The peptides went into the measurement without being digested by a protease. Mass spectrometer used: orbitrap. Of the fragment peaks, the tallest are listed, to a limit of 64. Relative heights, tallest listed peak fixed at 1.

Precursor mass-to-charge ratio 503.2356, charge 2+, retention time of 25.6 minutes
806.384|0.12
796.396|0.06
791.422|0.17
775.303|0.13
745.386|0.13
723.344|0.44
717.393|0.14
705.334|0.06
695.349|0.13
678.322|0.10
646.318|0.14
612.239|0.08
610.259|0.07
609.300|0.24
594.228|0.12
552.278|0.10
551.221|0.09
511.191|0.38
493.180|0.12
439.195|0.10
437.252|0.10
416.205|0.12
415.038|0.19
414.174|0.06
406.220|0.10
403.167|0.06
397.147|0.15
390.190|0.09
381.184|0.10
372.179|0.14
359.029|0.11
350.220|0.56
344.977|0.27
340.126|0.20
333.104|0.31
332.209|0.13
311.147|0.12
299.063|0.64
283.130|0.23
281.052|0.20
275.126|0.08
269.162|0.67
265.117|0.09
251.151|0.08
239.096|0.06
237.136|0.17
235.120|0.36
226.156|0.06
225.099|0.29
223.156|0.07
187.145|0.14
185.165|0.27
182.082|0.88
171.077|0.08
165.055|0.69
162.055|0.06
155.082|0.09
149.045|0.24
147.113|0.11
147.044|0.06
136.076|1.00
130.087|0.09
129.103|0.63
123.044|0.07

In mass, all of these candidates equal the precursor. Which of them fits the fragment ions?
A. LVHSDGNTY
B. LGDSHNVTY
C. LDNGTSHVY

A, peptide LVHSDGNTY.

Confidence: almost certain
Peak labels: {"136.076": "immonium Y", "182.082": "y1", "185.165": "a2", "265.117": "y2-H2O", "283.130": "y2", "332.209": "b3-H2O", "340.126": "internal HSD", "350.220": "b3", "397.147": "internal HSDG", "437.252": "b4", "439.195": "internal VHSD", "552.278": "b5", "609.300": "b6", "695.349": "a7", "705.334": "b7-H2O", "723.344": "b7", "775.303": "y7-H2O", "806.384": "b8-H2O"}